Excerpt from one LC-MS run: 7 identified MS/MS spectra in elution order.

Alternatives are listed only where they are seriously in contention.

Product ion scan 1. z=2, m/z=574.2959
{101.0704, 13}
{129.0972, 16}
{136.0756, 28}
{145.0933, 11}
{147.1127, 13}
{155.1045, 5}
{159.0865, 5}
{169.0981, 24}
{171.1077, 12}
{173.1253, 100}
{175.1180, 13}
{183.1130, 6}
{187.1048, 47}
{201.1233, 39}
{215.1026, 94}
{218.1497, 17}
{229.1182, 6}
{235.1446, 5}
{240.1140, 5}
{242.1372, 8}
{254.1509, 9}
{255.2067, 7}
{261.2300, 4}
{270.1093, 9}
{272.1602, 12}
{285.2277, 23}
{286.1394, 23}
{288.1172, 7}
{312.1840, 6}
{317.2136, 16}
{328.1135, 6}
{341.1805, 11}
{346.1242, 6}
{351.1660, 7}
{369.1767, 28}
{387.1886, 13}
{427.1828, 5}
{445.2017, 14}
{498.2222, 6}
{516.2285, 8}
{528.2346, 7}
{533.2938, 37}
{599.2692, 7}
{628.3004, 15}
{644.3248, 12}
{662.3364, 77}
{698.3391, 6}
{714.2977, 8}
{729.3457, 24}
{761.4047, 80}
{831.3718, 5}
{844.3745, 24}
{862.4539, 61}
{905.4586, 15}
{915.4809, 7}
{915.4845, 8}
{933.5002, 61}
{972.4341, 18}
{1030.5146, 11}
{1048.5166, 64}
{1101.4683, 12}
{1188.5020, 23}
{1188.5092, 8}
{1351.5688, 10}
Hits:
1. VDATVESEVAK | 99%
Cleavages seen: 9 of 10 | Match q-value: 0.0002 | Measured neutral mass: 1146.577 Da | Stretches of unproven order: S7-E8
Explained peaks: 147.1127 = y1, 218.1497 = y2, 533.2938 = y5, 662.3364 = y6, 761.4047 = y7, 862.4539 = y8, 933.5002 = y9, 1048.5166 = y10, 215.1026 = b2, 286.1394 = b3, 387.1886 = b4, 831.3718 = b8, 201.1233 = y2-NH3, 644.3248 = y6-H2O, 915.4809 = y9-H2O, 1030.5146 = y10-H2O, 369.1767 = b4-H2O, 187.1048 = a2, 229.1182 = int. VE, 270.1093 = int. DAT-H2O, 288.1172 = int. DAT, 328.1135 = int. ESE-H2O, 346.1242 = int. ESE
Probably co-isolated: TVAVYSEQDTGQMHR/3 at m/z 574.60, with 175.1180 = y1, 272.1602 = b3, 628.3004 = y5, 729.3457 = y6, 844.3745 = y7, 972.4341 = y8, 1101.4683 = y9, 1188.5092 = y10, 1351.5688 = y11

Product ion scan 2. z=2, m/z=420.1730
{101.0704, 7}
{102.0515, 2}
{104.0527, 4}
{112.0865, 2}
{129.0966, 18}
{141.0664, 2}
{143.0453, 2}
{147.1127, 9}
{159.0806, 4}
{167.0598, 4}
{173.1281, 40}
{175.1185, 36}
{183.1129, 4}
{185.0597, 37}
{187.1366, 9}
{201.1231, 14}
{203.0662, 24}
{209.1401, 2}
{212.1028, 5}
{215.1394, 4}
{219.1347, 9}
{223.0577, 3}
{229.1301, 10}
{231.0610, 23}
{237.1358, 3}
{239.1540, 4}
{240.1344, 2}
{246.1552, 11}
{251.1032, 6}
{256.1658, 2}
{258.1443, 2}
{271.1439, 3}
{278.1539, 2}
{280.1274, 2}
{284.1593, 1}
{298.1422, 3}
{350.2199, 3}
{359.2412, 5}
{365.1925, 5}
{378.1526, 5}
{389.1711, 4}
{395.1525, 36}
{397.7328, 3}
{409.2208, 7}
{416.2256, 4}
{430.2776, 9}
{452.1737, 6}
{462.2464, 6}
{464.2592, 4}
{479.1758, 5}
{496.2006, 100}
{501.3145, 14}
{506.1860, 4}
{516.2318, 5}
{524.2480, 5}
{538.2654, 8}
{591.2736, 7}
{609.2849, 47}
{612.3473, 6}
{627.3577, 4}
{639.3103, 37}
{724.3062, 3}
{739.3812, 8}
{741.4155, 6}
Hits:
1. DDLTC(mmts)AR | 99%
Cleavages seen: 6 of 6 | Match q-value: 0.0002 | Measured neutral mass: 838.331 Da | Stretches of unproven order: none
Explained peaks: 175.1185 = y1, 246.1552 = y2, 395.1525 = y3, 496.2006 = y4, 609.2849 = y5, 724.3062 = y6, 231.0610 = b2, 229.1301 = y2-NH3, 479.1758 = y4-NH3, 591.2736 = y5-H2O, 203.0662 = a2, 215.1394 = int. LT, 112.0865 = immonium R-NH3

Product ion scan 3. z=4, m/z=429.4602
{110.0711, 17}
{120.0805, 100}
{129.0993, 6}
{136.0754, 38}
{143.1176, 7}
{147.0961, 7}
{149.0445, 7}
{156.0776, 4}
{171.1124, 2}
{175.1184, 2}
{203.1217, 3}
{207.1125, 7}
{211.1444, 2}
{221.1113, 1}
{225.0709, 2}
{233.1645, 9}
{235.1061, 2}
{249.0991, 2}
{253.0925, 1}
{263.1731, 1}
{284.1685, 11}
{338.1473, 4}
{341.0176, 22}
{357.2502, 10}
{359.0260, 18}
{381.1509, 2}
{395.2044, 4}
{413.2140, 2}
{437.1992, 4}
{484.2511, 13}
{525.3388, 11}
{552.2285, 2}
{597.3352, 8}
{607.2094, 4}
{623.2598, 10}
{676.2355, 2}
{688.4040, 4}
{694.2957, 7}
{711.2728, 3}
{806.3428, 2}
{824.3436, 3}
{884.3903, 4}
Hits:
1. FLQDHGADSFLAEHK | 90%
Cleavages seen: 5 of 14 | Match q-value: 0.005 | Measured neutral mass: 1713.812 Da | Stretches of unproven order: F1-D8, S9-F10, H14-K15
Explained peaks: 284.1685 = y2, 413.2140 = y3, 207.1125 = y3^2+, 484.2511 = y4, 597.3352 = y5, 884.3903 = b8, 395.2044 = y3-H2O, 233.1645 = a2, 253.0925 = int. DH, 338.1473 = int. AEH, 381.1509 = int. QDH, 110.0711 = immonium H, 120.0805 = immonium F
Probably co-isolated: YAADLC(mmts)R/2 at m/z 429.19, with 175.1184 = y1, 235.1061 = b2, 437.1992 = y3, 552.2285 = y4, 623.2598 = y5, 694.2957 = y6

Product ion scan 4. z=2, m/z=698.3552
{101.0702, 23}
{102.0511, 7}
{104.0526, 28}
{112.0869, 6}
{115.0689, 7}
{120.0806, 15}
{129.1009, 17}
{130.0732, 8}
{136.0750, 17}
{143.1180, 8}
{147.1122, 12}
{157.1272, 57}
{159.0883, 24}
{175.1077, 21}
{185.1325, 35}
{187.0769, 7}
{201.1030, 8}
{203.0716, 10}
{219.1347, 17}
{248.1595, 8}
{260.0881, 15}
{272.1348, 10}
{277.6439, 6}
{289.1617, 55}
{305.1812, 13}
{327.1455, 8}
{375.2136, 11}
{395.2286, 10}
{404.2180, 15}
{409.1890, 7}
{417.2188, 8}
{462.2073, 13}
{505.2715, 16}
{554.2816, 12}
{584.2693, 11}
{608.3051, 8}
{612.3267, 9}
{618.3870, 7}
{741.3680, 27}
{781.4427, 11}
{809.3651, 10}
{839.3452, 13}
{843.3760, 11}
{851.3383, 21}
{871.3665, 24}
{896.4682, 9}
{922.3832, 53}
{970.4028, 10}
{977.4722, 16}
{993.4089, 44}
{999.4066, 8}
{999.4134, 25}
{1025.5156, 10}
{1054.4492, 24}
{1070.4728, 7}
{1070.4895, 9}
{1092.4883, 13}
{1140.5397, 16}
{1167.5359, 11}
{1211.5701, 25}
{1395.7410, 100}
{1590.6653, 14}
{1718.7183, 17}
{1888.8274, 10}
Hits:
1. ALADEDYLTVTGK | 90%
Cleavages seen: 8 of 12 | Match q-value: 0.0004 | Measured neutral mass: 1394.696 Da | Stretches of unproven order: A1-L2, L8-V10, T11-G12
Explained peaks: 147.1122 = y1, 305.1812 = y3, 618.3870 = y6, 781.4427 = y7, 896.4682 = y8, 1025.5156 = y9, 1140.5397 = y10, 1211.5701 = y11, 129.1009 = y1-H2O, 136.0750 = immonium Y

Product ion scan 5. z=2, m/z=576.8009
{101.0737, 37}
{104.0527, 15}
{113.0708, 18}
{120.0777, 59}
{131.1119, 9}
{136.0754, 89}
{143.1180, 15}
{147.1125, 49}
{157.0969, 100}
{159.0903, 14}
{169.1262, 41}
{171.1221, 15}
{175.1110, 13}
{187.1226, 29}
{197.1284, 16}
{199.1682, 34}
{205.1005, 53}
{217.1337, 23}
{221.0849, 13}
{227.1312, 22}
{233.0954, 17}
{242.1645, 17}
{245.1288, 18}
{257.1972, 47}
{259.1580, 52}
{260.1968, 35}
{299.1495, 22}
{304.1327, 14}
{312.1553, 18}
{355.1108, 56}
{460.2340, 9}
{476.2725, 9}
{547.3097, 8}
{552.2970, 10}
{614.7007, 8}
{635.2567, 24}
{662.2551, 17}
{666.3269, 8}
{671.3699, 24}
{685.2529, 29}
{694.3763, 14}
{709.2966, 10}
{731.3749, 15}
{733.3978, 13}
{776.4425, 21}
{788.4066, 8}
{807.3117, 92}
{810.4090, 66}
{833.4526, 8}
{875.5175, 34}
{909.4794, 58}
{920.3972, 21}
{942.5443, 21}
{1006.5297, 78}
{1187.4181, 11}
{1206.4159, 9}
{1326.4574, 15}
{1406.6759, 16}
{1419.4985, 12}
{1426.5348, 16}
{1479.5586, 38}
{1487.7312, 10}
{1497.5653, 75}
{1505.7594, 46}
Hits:
1. FPVDFATDLK | 90%
Cleavages seen: 6 of 9 | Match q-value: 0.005 | Measured neutral mass: 1151.587 Da | Stretches of unproven order: F1-P2, V3-D4, T7-D8
Explained peaks: 147.1125 = y1, 260.1968 = y2, 476.2725 = y4, 547.3097 = y5, 694.3763 = y6, 245.1288 = b2, 217.1337 = a2

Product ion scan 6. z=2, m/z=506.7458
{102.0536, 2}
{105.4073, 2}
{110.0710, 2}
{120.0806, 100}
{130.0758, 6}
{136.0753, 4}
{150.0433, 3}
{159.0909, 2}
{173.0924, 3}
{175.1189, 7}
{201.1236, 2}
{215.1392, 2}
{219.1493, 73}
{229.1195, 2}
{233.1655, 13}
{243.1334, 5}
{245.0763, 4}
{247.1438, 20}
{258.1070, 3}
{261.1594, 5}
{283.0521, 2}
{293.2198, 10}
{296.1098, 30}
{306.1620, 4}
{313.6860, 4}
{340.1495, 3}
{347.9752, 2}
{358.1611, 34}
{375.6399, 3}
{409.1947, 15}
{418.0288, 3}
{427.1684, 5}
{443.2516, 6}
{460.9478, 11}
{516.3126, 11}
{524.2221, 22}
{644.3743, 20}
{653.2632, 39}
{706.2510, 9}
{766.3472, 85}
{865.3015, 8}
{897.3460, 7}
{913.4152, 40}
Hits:
1. VFIEDLC(mmts)K | 99%
Cleavages seen: 6 of 7 | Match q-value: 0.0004 | Measured neutral mass: 1011.477 Da | Stretches of unproven order: C7-K8
Explained peaks: 296.1098 = y2, 409.1947 = y3, 524.2221 = y4, 653.2632 = y5, 766.3472 = y6, 913.4152 = y7, 247.1438 = b2, 219.1493 = a2, 201.1236 = int. DL-CO, 215.1392 = int. IE-CO, 229.1195 = int. DL, 233.1655 = int. FI-CO, 243.1334 = int. IE, 245.0763 = int. ED, 261.1594 = int. FI, 340.1495 = int. IED-H2O, 358.1611 = int. IED, 102.0536 = immonium E, 120.0806 = immonium F

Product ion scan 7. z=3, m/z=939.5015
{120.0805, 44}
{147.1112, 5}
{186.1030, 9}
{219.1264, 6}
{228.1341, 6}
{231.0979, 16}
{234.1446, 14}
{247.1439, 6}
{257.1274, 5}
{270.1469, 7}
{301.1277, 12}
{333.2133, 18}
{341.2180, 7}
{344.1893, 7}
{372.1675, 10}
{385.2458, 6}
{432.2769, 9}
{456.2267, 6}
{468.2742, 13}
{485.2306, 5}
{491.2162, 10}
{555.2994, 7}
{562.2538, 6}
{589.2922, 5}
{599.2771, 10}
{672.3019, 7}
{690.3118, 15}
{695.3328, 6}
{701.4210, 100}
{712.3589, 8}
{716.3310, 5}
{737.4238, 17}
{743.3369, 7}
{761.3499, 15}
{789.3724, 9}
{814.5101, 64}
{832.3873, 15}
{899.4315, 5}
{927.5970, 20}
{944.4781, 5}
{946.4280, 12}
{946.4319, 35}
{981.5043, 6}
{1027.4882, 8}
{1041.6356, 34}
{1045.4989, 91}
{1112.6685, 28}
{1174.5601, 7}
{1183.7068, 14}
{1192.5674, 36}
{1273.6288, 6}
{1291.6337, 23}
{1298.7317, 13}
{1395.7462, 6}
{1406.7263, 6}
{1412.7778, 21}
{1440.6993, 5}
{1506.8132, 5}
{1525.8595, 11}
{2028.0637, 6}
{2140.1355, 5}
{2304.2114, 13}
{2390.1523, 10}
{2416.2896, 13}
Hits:
1. TELM(ox)AGAAANVFVINDAANILPTAVVSK | 99%
Cleavages seen: 22 of 27 | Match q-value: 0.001 | Measured neutral mass: 2815.483 Da | Stretches of unproven order: T1-E2, L3-M4, G6-A7, P22-A24
Explained peaks: 147.1112 = y1, 234.1446 = y2, 333.2133 = y3, 432.2769 = y4, 701.4210 = y7, 814.5101 = y8, 927.5970 = y9, 1041.6356 = y10, 1112.6685 = y11, 1183.7068 = y12, 1298.7317 = y13, 1412.7778 = y14, 1525.8595 = y15, 231.0979 = b2, 491.2162 = b4, 562.2538 = b5, 690.3118 = b7, 761.3499 = b8, 832.3873 = b9, 946.4280 = b10, 1045.4989 = b11, 1192.5674 = b12, 1291.6337 = b13, 1395.7462 = y14-NH3, 672.3019 = b7-H2O, 743.3369 = b8-H2O, 981.5043 = b11-CH4SO, 1027.4882 = b11-H2O, 1174.5601 = b12-H2O, 1273.6288 = b13-H2O, 228.1341 = int. IN, 247.1439 = int. VF, 270.1469 = int. PTA, 341.2180 = int. NIL, 120.0805 = immonium F

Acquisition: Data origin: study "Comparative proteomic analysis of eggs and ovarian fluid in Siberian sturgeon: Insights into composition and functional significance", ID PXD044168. Derived from Acipenser baerii. Comparative proteomic study of eggs and ovarian fluid collected from the same five hormonally stimulated Siberian sturgeon females in the spawning season. The aim was to characterise the protein composition of both materials and identify differentially abundant proteins and their functions. The digestion used trypsin. Data acquired on Orbitrap Exploris 480.